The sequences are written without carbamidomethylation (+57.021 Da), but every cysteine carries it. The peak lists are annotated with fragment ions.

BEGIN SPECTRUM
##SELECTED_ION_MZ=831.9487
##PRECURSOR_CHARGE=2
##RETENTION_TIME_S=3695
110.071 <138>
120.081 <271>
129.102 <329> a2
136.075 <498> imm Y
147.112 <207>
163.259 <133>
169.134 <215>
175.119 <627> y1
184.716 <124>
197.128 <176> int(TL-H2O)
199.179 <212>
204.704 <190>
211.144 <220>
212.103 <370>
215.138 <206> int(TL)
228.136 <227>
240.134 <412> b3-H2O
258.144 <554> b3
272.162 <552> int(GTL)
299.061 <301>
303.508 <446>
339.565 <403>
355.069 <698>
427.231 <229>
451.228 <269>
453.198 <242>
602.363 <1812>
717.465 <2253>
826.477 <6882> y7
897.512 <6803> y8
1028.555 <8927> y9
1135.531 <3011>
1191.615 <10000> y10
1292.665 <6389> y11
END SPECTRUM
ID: VGTLTYMAPEVLVNR - high, 99%
Elemental formula: C74H123N19O22S
Theoretical neutral mass: 1661.8811 Da
Error: +1.1 ppm
Matched intensity: 78%
Protein: Protein kinase domain-containing protein (CHLRE_11g481000v5, A0A2K3D8P8)
Protein's organism: Chlamydomonas reinhardtii
Observed mass: 1661.883 Da
Stretches of unproven order: V1-T3, P9-N14

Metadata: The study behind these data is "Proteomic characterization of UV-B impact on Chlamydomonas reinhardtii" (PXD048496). The specimen is from Chlamydomonas reinhardtii. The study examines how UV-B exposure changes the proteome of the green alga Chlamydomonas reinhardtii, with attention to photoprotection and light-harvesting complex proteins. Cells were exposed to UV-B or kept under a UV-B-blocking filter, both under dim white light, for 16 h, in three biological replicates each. Experimental condition: material: cells, membrane-enriched pellet; treatment: control (UV-B blocked); time: 16 h; medium: High Salt Medium. For digestion, trypsin was used. Data acquired on Q Exactive HF.